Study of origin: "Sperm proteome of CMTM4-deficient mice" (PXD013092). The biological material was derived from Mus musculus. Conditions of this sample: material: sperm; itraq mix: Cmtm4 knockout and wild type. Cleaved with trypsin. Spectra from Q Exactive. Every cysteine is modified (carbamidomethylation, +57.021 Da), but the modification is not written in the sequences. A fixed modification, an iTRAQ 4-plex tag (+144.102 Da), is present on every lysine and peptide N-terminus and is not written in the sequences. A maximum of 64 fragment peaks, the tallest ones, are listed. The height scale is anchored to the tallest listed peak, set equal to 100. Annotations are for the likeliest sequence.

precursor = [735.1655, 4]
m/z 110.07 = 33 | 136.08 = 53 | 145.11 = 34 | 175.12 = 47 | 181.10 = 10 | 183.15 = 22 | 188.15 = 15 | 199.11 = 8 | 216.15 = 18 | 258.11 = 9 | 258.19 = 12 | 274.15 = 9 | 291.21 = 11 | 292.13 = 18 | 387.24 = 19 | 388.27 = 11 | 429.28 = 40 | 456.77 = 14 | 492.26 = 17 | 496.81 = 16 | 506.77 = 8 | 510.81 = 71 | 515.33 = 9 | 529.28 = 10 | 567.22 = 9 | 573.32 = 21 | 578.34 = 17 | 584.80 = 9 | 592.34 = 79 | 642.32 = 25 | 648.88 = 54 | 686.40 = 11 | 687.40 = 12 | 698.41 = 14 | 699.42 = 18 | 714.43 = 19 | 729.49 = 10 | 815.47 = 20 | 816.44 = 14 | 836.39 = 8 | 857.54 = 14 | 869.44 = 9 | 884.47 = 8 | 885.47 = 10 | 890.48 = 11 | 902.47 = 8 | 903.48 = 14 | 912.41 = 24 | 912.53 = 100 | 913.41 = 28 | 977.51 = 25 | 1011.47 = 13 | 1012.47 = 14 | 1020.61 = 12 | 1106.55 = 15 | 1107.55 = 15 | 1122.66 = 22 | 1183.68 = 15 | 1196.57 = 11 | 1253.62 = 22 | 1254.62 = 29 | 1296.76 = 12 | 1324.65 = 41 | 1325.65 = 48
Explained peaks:
| m/z | ion |
|---|---|
| 175.12 | y(1) |
| 515.33 | y(4) |
| 714.43 | y(6) |
| 815.47 | y(7) |
| 912.53 | y(8) |
| 456.77 | y(8)(2+) |
| 1122.66 | y(10) |
| 729.49 | b(4) |
| 857.54 | b(5) |
| 429.28 | b(5)(2+) |
| 1020.61 | b(6) |
| 510.81 | b(6)(2+) |
| 1183.68 | b(7) |
| 592.34 | b(7)(2+) |
| 1296.76 | b(8) |
| 648.88 | b(8)(2+) |
| 698.41 | b(9)(2+) |
| 181.10 | internal PT-18 |
| 199.11 | internal PT |
| 258.11 | internal QE |
| 292.13 | internal QY |
| 136.08 | immonium Y |
| 145.11 | cleaved tag |
Interpretation: KLAQQYYLVYQEPIPTAQLVQR
Est. probability: 0.99
Alternative assignments: none close
PTMs: only the fixed ones | Molecular formula: C131[13C]6H217N33[15N]2O36 | Matched intensity: 50% | Cleavages seen: 12 of 21 | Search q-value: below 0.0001 | Protein: Proteasome subunit alpha type-2 (Psma2, P49722) | Residues: 92-113 | Protein's organism: Mus musculus | Precursor neutral mass: 2936.633 Da | Order not shown by the fragments: K1-Q4, Y10-E12, P13-I14, A17-Q18, L19-Q21